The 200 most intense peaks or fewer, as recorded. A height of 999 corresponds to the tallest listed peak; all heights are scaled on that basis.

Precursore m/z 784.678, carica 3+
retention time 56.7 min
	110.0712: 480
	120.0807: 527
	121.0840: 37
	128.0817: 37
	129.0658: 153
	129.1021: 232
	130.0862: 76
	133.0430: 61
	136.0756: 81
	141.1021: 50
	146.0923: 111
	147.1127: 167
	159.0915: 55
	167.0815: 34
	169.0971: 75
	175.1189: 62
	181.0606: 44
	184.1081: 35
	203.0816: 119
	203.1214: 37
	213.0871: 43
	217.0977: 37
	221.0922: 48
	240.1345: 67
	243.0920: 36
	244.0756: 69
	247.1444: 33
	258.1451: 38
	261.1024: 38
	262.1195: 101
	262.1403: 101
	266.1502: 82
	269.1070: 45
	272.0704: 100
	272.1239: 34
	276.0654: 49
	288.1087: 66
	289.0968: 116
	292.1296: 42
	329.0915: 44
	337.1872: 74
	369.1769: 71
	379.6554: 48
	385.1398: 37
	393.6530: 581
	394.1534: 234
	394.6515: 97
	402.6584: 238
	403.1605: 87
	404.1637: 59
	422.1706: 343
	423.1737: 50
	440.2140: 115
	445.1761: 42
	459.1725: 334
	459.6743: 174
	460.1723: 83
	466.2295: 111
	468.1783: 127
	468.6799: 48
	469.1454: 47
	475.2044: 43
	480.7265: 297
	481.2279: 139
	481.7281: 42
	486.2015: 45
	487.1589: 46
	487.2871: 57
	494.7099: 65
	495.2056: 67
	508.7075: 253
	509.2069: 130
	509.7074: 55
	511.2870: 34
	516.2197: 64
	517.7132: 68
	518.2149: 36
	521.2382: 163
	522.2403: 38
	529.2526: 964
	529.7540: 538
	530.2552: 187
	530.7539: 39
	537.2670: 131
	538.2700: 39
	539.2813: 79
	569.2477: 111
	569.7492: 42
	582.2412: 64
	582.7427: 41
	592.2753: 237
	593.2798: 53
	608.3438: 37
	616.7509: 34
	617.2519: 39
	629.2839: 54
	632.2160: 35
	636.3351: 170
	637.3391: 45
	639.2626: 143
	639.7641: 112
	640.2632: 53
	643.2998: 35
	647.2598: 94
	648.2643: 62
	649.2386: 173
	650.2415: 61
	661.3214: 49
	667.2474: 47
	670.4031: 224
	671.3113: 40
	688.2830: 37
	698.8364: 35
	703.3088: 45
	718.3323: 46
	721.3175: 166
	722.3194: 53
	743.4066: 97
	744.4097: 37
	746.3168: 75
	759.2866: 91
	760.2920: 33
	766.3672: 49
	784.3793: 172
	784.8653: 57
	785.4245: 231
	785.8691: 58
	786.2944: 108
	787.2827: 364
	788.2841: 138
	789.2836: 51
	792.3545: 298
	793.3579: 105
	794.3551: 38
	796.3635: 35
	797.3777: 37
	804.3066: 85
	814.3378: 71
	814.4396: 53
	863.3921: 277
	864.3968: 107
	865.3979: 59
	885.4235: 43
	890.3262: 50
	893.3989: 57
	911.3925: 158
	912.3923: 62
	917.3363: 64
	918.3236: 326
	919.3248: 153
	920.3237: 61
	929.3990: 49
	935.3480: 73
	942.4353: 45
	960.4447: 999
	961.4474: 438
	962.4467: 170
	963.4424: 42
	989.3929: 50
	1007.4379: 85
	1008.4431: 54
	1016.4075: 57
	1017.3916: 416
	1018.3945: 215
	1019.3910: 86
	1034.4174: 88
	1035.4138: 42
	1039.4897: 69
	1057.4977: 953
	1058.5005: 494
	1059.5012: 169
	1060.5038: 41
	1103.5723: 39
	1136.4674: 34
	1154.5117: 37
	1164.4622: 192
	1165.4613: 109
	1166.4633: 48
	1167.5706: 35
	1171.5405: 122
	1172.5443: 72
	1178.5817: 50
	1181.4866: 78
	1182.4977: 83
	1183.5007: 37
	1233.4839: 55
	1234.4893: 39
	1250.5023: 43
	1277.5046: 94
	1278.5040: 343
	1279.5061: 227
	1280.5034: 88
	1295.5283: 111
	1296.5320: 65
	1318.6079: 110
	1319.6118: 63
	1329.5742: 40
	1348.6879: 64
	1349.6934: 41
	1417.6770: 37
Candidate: QC(cam)GGTYHMVFNPPAAEAVC(cam)DK, near certain, 99%
PTMs: carbamidomethylation on C2 and carbamidomethylation on C19 | Intensity explained: 78% | Bonds covered: 16 of 20 | Measured neutral mass: 2351.012 Da
Identified fragments: y1 at 147.1127, y2 at 262.1403, y3 at 422.1706, y4 at 521.2382, y5 at 592.2753, y6 at 721.3175, y7 at 792.3545, y8 at 863.3921, y9 at 960.4447, y9++ at 480.7265, y10 at 1057.4977, y10++ at 529.2526, y11 at 1171.5405, y12 at 1318.6079, y13 at 1417.6770, b2 at 289.0968, b6 at 667.2474, b7 at 804.3066, b7++ at 402.6584, b8 at 935.3480, b8++ at 468.1783, b9 at 1034.4174, b9++ at 517.7132, b10 at 1181.4866, b11 at 1295.5283, y1-H2O at 129.1021, y1-NH3 at 130.0862, y6-H2O at 703.3088, y9-H2O at 942.4353, y10-H2O at 1039.4897, y11-NH3 at 1154.5117, b2-NH3 at 272.0704, b3-NH3 at 329.0915, b5-NH3 at 487.1589, b6-H2O at 649.2386, b7-H2O at 786.2944, b7-NH3 at 787.2827, b7-H2O++ at 393.6530, b8-H2O at 917.3363, b8-NH3 at 918.3236, b8-H2O++ at 459.1725, b9-H2O at 1016.4075, b9-NH3 at 1017.3916, b9-H2O++ at 508.7075, b10-NH3 at 1164.4622, b10-H2O++ at 582.2412, b11-NH3 at 1278.5040, b11-H2O++ at 639.2626, b12-NH3++ at 688.2830, a2 at 261.1024, PA-CO internal at 141.1021, PA internal at 169.0971, PAA internal at 240.1345, VF internal at 247.1444, FN internal at 262.1195, PPA internal at 266.1502, HM internal at 269.1070, AAE internal at 272.1239, C(cam)D internal at 276.0654, PPAA internal at 337.1872, PAAE internal at 369.1769, PAAEA internal at 440.2140, PPAAE internal at 466.2295, PPAAEA internal at 537.2670, PAAEAV internal at 539.2813, immonium H at 110.0712, immonium F at 120.0807, immonium C(cam) at 133.0430, immonium Y at 136.0756, immonium F isotope at 121.0840, b7-H2O++ isotope at 394.1534, b7-H2O++ 2nd isotope at 394.6515, b7++ isotope at 403.1605, y3 isotope at 423.1737, b8-H2O++ isotope at 459.6743, b8-H2O++ 2nd isotope at 460.1723, b8++ isotope at 468.6799, y9++ isotope at 481.2279, y9++ 2nd isotope at 481.7281, b9-H2O++ isotope at 509.2069, b9-H2O++ 2nd isotope at 509.7074, b9++ isotope at 518.2149, y4 isotope at 522.2403, y10++ isotope at 529.7540, y10++ 2nd isotope at 530.2552, y10++ 3rd isotope at 530.7539, PPAAEA internal isotope at 538.2700, b10-H2O++ isotope at 582.7427, y5 isotope at 593.2798, b11-H2O++ isotope at 639.7641, b11-H2O++ 2nd isotope at 640.2632, b6-H2O isotope at 650.2415, y6 isotope at 722.3194, b7-NH3 isotope at 788.2841, b7-NH3 2nd isotope at 789.2836, y7 isotope at 793.3579, y7 2nd isotope at 794.3551, y8 isotope at 864.3968, y8 2nd isotope at 865.3979, b8-NH3 isotope at 919.3248, b8-NH3 2nd isotope at 920.3237, y9 isotope at 961.4474, y9 2nd isotope at 962.4467, y9 3rd isotope at 963.4424, b9-NH3 isotope at 1018.3945, b9-NH3 2nd isotope at 1019.3910, b9 isotope at 1035.4138, y10 isotope at 1058.5005, y10 2nd isotope at 1059.5012, y10 3rd isotope at 1060.5038, b10-NH3 isotope at 1165.4613, b10-NH3 2nd isotope at 1166.4633, y11 isotope at 1172.5443, b10 isotope at 1182.4977, b10 2nd isotope at 1183.5007, b11-NH3 isotope at 1279.5061, b11-NH3 2nd isotope at 1280.5034, b11 isotope at 1296.5320, y12 isotope at 1319.6118

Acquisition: Digestion of the proteins employed trypsin. Acquisition details: instrument Orbitrap Exploris 480, fragmentation HCD.